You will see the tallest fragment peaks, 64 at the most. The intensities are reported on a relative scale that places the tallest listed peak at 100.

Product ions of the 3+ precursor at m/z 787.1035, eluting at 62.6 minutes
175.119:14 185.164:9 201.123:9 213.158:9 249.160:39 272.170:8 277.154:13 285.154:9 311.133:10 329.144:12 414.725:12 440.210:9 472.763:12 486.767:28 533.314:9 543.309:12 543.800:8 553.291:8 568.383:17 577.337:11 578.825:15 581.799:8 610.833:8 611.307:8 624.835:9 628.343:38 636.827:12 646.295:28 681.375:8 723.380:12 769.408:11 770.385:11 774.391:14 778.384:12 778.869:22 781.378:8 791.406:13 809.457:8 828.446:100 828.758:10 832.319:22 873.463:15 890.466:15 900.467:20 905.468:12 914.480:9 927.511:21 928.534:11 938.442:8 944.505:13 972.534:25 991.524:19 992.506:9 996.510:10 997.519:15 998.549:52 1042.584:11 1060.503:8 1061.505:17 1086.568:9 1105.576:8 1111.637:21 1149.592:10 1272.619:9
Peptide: YLPGHKIPENVIAVPDVVEAAK, probability 0.90
PTMs: none
Molecular formula: C109H175N27O31
Calculated mass: 2358.2947 Da
Mass error: -2.6 ppm
Matched intensity: 32%
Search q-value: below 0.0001
Protein: Glycerol-3-phosphate dehydrogenase [NAD(+)] (A0A7M7H7T6)
Location: 64-85
Species: Nasonia vitripennis
Precursor neutral mass: 2358.289 Da
Order not shown by the fragments: Y1-L2, P3-I7, P8-N10, P15-K22
Explained peaks: 201.123 = y2-NH3, 249.160 = a2, 277.154 = b2, 414.725 = y8 2+, 440.210 = internal PENV, 533.314 = internal PGHKI, 624.835 = b11 2+, 681.375 = b12 2+, 809.457 = b7, 828.446 = y8, 927.511 = y9, 998.549 = y10, 1111.637 = y11, 1149.592 = b10

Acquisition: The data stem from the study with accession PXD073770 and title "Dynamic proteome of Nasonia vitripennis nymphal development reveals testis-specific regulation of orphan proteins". Species sampled: Nasonia vitripennis. The peptides come from proteins digested with trypsin. The spectra were recorded on Q Exactive HF.